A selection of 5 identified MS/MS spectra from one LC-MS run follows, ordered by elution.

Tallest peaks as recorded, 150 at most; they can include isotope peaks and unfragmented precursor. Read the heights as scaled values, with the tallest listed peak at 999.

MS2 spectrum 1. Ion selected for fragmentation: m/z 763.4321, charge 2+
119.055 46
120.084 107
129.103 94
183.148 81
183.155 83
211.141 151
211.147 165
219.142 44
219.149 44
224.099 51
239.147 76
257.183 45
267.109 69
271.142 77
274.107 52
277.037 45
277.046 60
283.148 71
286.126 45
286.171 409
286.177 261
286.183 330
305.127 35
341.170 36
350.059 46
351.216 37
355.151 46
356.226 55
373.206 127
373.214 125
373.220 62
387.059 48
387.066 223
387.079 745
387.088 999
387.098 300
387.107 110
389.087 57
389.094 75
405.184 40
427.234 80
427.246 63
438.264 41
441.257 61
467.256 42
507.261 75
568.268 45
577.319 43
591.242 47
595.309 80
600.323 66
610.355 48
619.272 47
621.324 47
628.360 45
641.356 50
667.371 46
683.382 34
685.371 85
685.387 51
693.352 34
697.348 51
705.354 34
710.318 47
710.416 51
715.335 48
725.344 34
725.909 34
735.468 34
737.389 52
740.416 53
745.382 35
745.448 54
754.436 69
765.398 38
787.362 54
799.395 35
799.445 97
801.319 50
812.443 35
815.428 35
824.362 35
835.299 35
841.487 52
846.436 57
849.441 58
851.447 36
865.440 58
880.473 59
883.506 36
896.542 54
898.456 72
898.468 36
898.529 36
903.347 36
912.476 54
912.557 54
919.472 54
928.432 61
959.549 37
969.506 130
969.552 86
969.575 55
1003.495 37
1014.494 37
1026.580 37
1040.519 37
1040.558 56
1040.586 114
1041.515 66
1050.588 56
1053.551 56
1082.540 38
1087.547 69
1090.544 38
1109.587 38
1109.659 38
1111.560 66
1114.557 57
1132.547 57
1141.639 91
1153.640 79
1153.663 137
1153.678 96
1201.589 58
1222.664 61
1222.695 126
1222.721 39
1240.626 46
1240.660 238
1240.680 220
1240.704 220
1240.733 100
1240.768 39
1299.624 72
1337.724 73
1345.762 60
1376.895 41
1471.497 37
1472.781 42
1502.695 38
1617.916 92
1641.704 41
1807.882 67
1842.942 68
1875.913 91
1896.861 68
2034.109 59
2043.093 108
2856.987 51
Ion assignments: 286.177 [y3] | 356.226 [b3] | 373.206 [y4] | 438.264 [b4-17] | 577.319 [b12^2] | 610.355 [y7-18] | 628.360 [y7] | 641.356 [b6] | 725.909 [b15^2] | 754.436 [precursor-18^2] | 880.473 [b9-18] | 969.552 [b10] | 1040.586 [b11] | 1053.551 [y12-18] | 1153.663 [b12] | 1222.664 [b13-18] | 1240.680 [b13] | 1337.724 [b14]
Peptide matches:
1. LKNVGESVAAALSPLG, 0.90

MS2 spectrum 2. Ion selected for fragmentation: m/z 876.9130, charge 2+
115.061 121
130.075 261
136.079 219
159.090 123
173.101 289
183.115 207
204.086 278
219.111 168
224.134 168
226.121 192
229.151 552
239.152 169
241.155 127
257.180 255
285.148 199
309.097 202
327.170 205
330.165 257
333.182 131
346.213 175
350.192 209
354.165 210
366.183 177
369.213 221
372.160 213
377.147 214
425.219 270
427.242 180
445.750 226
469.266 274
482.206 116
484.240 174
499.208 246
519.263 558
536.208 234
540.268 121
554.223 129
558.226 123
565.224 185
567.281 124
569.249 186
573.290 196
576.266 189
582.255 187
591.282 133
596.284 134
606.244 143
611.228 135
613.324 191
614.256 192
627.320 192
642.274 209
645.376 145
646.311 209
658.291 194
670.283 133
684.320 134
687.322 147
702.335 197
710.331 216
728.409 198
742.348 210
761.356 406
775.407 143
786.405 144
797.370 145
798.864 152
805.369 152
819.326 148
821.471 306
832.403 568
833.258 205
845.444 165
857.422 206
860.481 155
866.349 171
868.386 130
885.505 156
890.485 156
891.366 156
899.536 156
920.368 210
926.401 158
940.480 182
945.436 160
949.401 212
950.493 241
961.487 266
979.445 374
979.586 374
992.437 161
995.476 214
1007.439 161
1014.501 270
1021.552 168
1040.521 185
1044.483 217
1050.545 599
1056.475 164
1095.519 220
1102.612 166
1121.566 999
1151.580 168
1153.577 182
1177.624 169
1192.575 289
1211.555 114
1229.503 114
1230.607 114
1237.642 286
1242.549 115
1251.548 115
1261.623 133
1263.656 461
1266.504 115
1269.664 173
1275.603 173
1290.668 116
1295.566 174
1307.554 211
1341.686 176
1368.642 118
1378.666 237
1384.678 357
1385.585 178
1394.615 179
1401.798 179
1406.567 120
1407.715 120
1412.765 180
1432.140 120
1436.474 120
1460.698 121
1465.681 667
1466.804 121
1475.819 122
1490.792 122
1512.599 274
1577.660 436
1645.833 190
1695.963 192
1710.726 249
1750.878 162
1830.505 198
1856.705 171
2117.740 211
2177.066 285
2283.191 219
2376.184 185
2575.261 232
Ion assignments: 159.090 [imm. W] | 591.282 [y5] | 614.256 [b6-18] | 687.322 [y6-17] | 832.403 [y8] | 868.386 [precursor-17^2] | 961.487 [y9-18] | 992.437 [b10] | 1121.566 [y11] | 1192.575 [y12] | 1263.656 [y13] | 1378.666 [y14] | 1465.681 [y15]
Peptide matches:
1. TWSDAAAAFAGLSREEA, 0.90

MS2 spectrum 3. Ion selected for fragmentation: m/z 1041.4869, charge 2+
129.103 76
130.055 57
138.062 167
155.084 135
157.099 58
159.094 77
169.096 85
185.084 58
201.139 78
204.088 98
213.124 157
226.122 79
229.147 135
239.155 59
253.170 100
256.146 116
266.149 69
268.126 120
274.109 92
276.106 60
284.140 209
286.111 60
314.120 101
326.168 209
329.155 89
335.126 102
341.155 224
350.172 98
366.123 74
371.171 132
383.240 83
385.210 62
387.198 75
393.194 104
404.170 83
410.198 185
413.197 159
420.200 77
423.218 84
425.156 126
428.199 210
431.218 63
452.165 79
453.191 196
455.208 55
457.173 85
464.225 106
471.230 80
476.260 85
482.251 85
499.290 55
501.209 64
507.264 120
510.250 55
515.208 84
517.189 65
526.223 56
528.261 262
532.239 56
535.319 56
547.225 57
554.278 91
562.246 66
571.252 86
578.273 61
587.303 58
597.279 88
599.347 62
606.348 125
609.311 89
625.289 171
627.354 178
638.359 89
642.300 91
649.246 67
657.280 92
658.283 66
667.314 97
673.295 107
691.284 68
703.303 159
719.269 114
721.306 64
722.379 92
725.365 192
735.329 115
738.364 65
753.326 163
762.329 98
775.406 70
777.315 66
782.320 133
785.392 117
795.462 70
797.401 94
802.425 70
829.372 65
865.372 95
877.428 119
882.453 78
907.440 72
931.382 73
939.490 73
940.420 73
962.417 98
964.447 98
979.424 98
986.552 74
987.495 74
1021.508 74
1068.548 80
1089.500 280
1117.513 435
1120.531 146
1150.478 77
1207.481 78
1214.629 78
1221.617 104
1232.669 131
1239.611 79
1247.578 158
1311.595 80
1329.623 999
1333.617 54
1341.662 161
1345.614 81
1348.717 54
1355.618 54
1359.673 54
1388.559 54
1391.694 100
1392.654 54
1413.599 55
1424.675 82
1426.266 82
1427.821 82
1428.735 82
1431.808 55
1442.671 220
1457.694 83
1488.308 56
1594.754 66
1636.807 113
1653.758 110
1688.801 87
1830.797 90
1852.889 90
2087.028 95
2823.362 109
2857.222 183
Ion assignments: 155.084 [b2] | 159.094 [imm. W] | 213.124 [y2] | 341.155 [b3] | 428.199 [b4] | 453.191 [y4] | 931.382 [y8] | 964.447 [y17^2] | 1311.595 [y12-18] | 1329.623 [y12]
Peptide matches:
1. GPWSPEVPSTLEVYSCHPP, 0.90

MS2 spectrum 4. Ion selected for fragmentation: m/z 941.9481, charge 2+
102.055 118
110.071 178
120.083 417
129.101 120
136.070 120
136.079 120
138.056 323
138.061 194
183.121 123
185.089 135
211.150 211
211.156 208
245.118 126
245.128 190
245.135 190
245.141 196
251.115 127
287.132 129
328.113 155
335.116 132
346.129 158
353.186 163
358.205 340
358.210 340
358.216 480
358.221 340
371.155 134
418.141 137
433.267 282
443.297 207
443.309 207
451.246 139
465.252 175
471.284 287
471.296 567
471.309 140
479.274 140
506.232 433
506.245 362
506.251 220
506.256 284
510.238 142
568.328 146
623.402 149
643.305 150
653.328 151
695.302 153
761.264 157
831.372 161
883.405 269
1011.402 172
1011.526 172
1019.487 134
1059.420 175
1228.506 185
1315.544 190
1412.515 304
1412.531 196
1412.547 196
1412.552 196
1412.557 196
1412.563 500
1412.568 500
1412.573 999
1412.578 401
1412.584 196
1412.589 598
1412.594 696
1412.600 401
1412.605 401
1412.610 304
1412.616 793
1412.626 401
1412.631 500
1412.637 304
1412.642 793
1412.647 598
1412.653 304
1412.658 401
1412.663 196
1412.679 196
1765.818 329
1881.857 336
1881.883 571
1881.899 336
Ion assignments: 102.055 [imm. E] | 120.083 [imm. F] | 358.210 [b3] | 471.296 [b4] | 506.245 [y4] | 883.405 [y7] | 1228.506 [y10] | 1315.544 [y11] | 1412.600 [y12]
Peptide matches:
1. LPFLPSTEDVYDCRVE, 0.90

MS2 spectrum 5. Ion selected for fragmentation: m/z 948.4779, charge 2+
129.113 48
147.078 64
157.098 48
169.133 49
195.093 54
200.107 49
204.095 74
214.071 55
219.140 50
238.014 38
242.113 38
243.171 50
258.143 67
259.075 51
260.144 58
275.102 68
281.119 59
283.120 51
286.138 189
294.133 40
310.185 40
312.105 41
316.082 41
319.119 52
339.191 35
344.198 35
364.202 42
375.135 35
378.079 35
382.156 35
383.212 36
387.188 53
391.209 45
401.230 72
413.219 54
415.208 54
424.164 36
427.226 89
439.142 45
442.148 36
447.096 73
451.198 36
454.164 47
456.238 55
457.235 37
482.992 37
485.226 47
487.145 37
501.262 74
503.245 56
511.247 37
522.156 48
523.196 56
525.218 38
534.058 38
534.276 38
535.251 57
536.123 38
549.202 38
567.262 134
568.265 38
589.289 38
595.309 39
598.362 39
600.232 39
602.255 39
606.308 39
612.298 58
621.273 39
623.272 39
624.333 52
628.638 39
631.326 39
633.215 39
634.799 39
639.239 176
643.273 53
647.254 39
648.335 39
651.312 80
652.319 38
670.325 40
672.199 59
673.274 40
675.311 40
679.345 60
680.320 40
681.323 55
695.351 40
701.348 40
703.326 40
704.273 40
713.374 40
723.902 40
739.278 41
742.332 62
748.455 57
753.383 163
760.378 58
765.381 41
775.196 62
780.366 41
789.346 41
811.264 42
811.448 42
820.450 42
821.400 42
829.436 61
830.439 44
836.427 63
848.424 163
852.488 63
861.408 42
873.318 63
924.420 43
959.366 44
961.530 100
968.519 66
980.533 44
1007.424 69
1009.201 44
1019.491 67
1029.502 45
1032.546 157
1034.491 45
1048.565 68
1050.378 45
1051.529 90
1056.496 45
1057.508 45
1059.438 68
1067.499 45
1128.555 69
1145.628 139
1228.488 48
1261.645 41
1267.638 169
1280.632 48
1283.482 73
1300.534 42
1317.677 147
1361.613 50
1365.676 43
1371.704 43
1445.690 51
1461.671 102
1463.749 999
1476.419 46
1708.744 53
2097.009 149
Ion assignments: 147.078 [y1] | 258.143 [a3] | 286.138 [b3] | 319.119 [y3] | 344.198 [int(FPV)] | 387.188 [int(VSEA)] | 485.226 [y5-18] | 503.245 [y5] | 612.298 [int(PVSEAQ)] | 753.383 [y7] | 980.533 [y9] | 1267.638 [y12] | 1280.632 [b12] | 1463.749 [y14]
Peptide matches:
1. DGLFPVSEAQVHLALGDQ, 0.99

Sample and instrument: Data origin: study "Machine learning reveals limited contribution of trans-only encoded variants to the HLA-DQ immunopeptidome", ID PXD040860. The sample material stems from Homo sapiens. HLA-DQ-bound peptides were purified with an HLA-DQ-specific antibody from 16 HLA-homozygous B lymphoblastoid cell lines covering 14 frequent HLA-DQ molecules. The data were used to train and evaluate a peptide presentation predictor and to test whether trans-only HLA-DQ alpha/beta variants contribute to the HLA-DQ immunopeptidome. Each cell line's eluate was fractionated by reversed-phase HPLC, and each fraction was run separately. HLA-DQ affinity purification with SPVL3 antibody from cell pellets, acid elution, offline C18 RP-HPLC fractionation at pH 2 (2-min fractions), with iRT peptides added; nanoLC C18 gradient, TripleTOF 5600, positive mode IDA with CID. The peptides went into the measurement without being digested by a protease. The data come from TripleTOF 5600.